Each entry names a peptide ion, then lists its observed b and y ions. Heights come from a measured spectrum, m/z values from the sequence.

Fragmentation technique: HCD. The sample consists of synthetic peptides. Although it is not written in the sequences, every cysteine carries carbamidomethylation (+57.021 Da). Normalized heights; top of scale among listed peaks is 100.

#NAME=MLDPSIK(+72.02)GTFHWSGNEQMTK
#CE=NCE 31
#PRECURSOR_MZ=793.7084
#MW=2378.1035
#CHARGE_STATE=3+
Peak m/z	intensity %	Ion
147.113	51.1	y1
245.132	82.6	b2
248.160	45.8	y2
360.159	83.2	b3
379.201	48.3	y3
457.212	6.8	b4
507.260	29.3	y4
544.244	9.2	b5
581.794	1.0	b10^2+
609.272	20.5	y10^2+
636.302	8.0	y5
650.324	8.2	b11^2+
657.328	3.2	b6
682.806	5.7	y11^2+
733.330	5.2	y12^2+
743.363	17.4	b12^2+
750.345	5.7	y6
761.841	60.2	y13^2+
786.879	1.9	b13^2+
807.367	24.0	y7
815.390	13.0	b14^2+
861.899	66.2	y14^2+
894.399	80.0	y8
918.441	22.3	y15^2+
936.933	2.2	b16^2+
961.957	37.8	y16^2+
1010.483	100.0	y17^2+
1015.513	8.1	b9
1067.997	39.6	y18^2+
1080.478	36.8	y9
1162.581	3.5	b10
1217.537	12.1	y10
1364.605	6.1	y11
1465.653	0.7	y12
1522.674	22.6	y13

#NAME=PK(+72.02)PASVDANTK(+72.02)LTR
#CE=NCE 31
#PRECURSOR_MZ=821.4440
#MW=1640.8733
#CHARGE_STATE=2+
Peak m/z	intensity %	Ion
175.119	16.3	y1
276.167	5.6	y2
298.176	86.0	b2
389.251	2.3	y3
395.229	3.6	b3
466.266	3.8	b4
553.298	4.8	b5
589.367	2.3	y4
624.333	1.7	y11^2+
652.366	1.1	b6
672.859	24.5	y12^2+
690.414	3.7	y5
734.388	0.8	b13^2+
772.918	11.2	y13^2+
875.495	15.2	y7
990.521	16.7	y8
1053.521	0.6	b10
1089.590	13.3	y9
1176.622	15.6	y10
1247.659	6.8	y11
1344.712	100.0	y12
1366.721	0.2	b12
1544.828	0.5	y13

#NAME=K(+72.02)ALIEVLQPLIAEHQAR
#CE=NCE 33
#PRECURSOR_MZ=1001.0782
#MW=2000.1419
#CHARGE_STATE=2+
Peak m/z	intensity %	Ion
175.119	2.1	y1
246.156	1.5	y2
272.160	24.6	b2
374.215	2.5	y3
385.245	57.4	b3
469.264	1.1	y8^2+
498.329	9.9	b4
511.274	11.1	y4
517.791	1.3	y9^2+
627.371	9.2	b5
638.362	0.2	y11^2+
640.316	3.8	y5
681.424	1.5	b12^2+
711.353	13.0	y6
726.440	10.2	b6
824.437	5.0	y7
839.524	2.9	b7
937.521	3.5	y8
967.582	1.4	b8
1034.574	100.0	y9
1162.633	35.0	y10
1275.717	42.2	y11
1374.785	20.2	y12
1503.828	27.5	y13
1616.912	10.3	y14
1729.996	3.7	y15
1801.033	0.9	y16

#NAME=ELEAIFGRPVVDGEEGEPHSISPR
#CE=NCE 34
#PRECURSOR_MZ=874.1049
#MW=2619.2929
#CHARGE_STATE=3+
Peak m/z	intensity %	Ion
175.119	15.0	y1
243.134	34.7	b2
272.172	9.4	y2
348.693	20.1	y6^2+
359.204	15.4	y3
372.177	27.5	b3
397.219	42.7	y7^2+
443.214	23.0	b4
472.288	13.3	y4
490.251	5.8	y9^2+
554.773	6.4	y10^2+
556.298	5.2	b5
559.320	52.8	y5
647.805	3.9	y12^2+
696.379	15.9	y6
705.318	2.4	y13^2+
754.852	2.1	y14^2+
793.432	100.0	y7
852.913	8.0	y16^2+
916.489	8.0	b8
922.474	6.0	y8
959.474	28.9	y18^2+
979.496	29.6	y9
1033.009	73.2	y19^2+
1075.013	2.3	b20^2+
1089.551	46.6	y20^2+
1108.538	16.5	y10
1112.610	3.6	b10
1125.069	48.5	y21^2+
1189.590	53.2	y22^2+
1211.678	6.5	b11
1237.581	8.4	y11
1246.132	2.1	y23^2+
1294.602	33.7	y12
1326.705	20.1	b12
1383.727	2.5	b13
1409.629	9.7	y13
1508.698	3.1	y14
1512.769	5.7	b14
1641.812	3.1	b15
1698.833	4.6	b16
1704.819	8.0	y16
1827.876	13.6	b17

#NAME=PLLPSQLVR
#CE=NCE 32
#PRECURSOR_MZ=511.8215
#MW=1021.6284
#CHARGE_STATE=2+
Peak m/z	intensity %	Ion
175.119	20.8	y1
211.144	87.2	b2
274.187	1.1	y2
324.228	14.7	b3
350.211	13.1	y6^2+
387.271	1.3	y3
406.753	4.8	y7^2+
421.281	0.7	b4
515.330	1.3	y4
602.362	6.1	y5
636.372	2.5	b6
699.415	100.0	y6
749.456	1.2	b7
812.499	32.1	y7
925.583	10.9	y8